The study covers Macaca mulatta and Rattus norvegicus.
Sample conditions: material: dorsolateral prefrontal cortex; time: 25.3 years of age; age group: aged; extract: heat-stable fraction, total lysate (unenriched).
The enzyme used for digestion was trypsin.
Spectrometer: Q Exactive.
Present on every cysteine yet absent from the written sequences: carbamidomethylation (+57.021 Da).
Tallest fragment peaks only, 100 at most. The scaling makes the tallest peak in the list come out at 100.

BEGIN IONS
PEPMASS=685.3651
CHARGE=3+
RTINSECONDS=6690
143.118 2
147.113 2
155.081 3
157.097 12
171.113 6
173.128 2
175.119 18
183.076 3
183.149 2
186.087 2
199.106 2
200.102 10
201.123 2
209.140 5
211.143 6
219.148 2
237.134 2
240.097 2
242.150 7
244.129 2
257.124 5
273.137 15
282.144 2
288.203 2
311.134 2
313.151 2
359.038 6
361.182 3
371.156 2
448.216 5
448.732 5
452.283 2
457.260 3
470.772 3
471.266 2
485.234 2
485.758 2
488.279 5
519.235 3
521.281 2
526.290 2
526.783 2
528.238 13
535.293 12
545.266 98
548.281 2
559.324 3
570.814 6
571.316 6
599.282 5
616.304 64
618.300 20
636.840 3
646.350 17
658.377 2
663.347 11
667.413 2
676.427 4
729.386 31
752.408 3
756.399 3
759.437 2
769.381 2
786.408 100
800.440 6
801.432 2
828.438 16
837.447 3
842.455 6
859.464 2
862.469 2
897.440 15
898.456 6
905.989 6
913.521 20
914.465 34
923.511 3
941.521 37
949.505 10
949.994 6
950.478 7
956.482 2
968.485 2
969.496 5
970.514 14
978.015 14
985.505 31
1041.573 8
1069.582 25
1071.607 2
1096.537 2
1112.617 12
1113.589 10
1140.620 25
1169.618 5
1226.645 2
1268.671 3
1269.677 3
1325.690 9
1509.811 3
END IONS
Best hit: VGSSMRPLLQAQGLAPSGER
P(correct): 99%
Alternative assignments: nothing close
Mods: none
Calculated mass: 2053.0739 Da
Share of listed intensity explained: 82%
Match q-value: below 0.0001
Order taken from the database: M5-R6, P7-L8, G18-E19
Identified fragments: internal GL-CO = 143.118; b2 = 157.097; internal GL = 171.113; y1 = 175.119; internal PL-CO = 183.149; internal QG = 186.087; internal QA = 200.102; internal PL = 211.143; internal LQ = 242.150; b3 = 244.129; internal AQG = 257.124; y5 2+ = 273.137; b4-H2O = 313.151; y3 = 361.182; internal PSGE = 371.156; y4 = 448.216; y9-H2O 2+ = 448.732; internal PLLQ = 452.283; b9 2+ = 471.266; b10-H2O 2+ = 526.290; b10-NH3 2+ = 526.783; y5-NH3 = 528.238; b10 2+ = 535.293; y5 = 545.266; y11-H2O 2+ = 548.281; b11 2+ = 570.814; b11 2+ isotope = 571.316; y6-NH3 = 599.282; y6 = 616.304; b6 = 618.300; b13 2+ = 663.347; y7 = 729.386; y8-NH3 = 769.381; y8 = 786.408; a8 = 800.440; b8 = 828.438; y16 2+ = 862.469; y9-NH3 = 897.440; y17 2+ = 905.989; a9 = 913.521; y9 = 914.465; b9-H2O = 923.511; b9 = 941.521; y18 2+ = 949.505; y10-NH3 = 968.485; y19-NH3 2+ = 969.496; y19 2+ = 978.015; y10 = 985.505; b10 = 1069.582; y11-NH3 = 1096.537; a11 = 1112.617; b11 = 1140.620; y12 = 1226.645; b12 = 1268.671; b12 isotope = 1269.677; b13 = 1325.690; b15 = 1509.811